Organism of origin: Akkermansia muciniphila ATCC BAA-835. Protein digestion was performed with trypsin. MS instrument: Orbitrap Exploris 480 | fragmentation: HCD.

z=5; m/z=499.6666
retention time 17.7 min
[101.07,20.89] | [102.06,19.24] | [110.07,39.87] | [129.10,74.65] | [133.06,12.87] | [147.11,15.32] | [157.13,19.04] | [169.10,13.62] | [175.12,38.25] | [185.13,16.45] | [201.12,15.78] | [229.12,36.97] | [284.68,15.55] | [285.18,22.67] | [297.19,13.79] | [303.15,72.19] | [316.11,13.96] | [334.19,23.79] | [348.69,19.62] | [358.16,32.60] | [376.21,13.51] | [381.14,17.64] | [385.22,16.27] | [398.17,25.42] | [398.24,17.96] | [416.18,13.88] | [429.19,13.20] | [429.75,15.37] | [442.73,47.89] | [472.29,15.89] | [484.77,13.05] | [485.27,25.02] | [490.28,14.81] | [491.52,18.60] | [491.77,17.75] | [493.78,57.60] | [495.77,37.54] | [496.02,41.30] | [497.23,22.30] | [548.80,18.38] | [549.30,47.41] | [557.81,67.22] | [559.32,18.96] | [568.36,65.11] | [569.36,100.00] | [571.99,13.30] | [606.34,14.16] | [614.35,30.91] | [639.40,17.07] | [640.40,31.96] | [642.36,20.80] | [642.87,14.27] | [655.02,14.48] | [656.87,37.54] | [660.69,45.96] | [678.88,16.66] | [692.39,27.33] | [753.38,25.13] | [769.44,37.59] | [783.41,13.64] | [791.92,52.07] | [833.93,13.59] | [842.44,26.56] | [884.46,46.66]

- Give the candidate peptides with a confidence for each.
  QEASVPAKTPEELQQEELRRR (0.99)

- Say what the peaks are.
  a(1) 101.07 | immonium E 102.06 | y(1) 175.12 | internal PAK 297.19 | b(4)-H2O 398.17 | internal PAKT 398.24 | b(4) 416.18 | y(6)²⁺ 429.75 | y(7)-H2O²⁺ 484.77 | y(7)-NH3²⁺ 485.27 | y(7)²⁺ 493.78 | b(5)-H2O 497.23 | y(8)-H2O²⁺ 548.80 | y(8)-NH3²⁺ 549.30 | y(8)²⁺ 557.81 | y(9)²⁺ 614.35 | y(16)³⁺ 660.69 | y(10)²⁺ 678.88 | y(12)-NH3²⁺ 783.41 | y(12)²⁺ 791.92 | y(13)-NH3²⁺ 833.93 | y(13)²⁺ 842.44

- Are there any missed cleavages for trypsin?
  The chain stayed uncut after K8, R19 and R20, which makes 3.

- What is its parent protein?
  Protein-export membrane protein SecG (Amuc_0746, B2UQ47), residues 107 to 127.

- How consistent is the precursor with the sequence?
  The calculated m/z comes out at 499.6660, for an error of +1.2 ppm.

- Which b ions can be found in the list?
  b4.